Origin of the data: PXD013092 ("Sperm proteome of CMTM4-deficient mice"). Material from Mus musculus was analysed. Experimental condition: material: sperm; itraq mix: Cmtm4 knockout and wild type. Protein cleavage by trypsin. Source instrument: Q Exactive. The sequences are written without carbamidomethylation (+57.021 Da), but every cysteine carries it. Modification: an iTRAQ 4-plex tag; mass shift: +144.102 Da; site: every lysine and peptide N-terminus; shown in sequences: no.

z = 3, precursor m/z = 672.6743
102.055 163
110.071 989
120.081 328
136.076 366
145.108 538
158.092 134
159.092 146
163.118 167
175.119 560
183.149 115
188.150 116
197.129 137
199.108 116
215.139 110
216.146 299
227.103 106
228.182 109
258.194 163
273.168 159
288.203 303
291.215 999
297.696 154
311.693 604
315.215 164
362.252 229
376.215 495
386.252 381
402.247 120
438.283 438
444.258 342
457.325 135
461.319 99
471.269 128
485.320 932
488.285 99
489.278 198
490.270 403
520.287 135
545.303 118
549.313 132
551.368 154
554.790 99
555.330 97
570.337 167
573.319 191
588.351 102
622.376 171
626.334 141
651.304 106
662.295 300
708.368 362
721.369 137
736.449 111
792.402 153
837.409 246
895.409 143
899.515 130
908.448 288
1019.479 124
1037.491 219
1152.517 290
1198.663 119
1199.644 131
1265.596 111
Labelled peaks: 110.07 is immonium H; 485.32 is b3; 311.69 is b4^2; 175.12 is y1; 145.11 is whole tag; 376.22 is b5^2; 490.27 is b7^2; 386.25 is b2; 136.08 is immonium Y; 708.37 is y5; 288.20 is y2; 1152.52 is y9; 908.45 is y7; 837.41 is y6; 1037.49 is y8; 622.38 is b4; 102.06 is immonium E; 273.17 is b1; 457.33 is a3; 158.09 is y1-NH3; 1019.48 is y8-H2O; 545.30 is y4; 1265.60 is y10; 554.79 is b8^2
Candidate: QLVHELDEAEYQEIR - firm, 99%
Modified residues: only the fixed ones
From protein: Proteasome activator complex subunit 1 (Psme1, P97371)
Order not fixed by the main ion series: Q12-E13